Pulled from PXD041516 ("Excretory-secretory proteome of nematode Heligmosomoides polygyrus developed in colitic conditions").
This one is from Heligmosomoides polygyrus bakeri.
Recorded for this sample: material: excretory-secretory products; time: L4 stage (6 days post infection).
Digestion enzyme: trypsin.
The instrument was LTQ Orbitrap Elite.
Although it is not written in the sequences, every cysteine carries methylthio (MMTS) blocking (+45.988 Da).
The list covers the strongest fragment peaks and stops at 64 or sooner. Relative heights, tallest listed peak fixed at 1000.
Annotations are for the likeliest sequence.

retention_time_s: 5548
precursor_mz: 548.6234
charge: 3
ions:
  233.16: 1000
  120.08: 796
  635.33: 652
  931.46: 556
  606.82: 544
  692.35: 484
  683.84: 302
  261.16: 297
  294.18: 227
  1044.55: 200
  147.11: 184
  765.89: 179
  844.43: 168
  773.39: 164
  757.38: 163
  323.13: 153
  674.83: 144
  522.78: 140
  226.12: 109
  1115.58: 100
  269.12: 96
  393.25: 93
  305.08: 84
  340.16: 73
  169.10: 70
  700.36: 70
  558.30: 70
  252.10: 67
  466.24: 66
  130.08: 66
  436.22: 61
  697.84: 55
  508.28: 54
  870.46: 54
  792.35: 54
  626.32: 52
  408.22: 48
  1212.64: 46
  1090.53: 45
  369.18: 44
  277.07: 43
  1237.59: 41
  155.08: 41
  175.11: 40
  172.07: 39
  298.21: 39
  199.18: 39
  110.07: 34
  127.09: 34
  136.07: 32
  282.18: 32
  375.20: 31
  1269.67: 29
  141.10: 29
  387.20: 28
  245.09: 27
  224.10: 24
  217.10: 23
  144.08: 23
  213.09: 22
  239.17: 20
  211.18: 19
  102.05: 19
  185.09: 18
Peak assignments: 110.07 [imm H] | 120.08 [imm F] | 127.09 [internal GP-CO] | 141.10 [internal PA-CO] | 144.08 [internal NG-CO] | 147.11 [y1+] | 155.08 [internal GP] | 169.10 [internal PA] | 172.07 [internal NG] | 226.12 [internal GPA] | 233.16 [a2+] | 261.16 [b2+] | 269.12 [internal NGP] | 282.18 [internal PAL] | 294.18 [y2+] | 340.16 [internal NGPA] | 375.20 [b3+] | 387.20 [y6++] | 393.25 [y3+] | 466.24 [y8++] | 508.28 [y4+] | 522.78 [y9++] | 558.30 [y10++] | 606.82 [y11++] | 635.33 [y12++] | 683.84 [y13-NH3++] | 692.35 [y13++] | 757.38 [y14-NH3++] | 765.89 [y14++] | 773.39 [y6+] | 844.43 [y7+] | 931.46 [y8+] | 1044.55 [y9+] | 1115.58 [y10+] | 1212.64 [y11+] | 1269.67 [y12+]
Candidates, best first:
1. LFNGPALSAHQDVFK (99%)
PTMs: none | Precursor mass error: +1.0 ppm | Intensity explained: 84% | Backbone bonds with an ion: 13 of 14 | Taxon: Heligmosomoides polygyrus | Observed mass: 1642.848 Da | Peptide ends: one end was not made by the enzyme | Order taken from the database: H10-Q11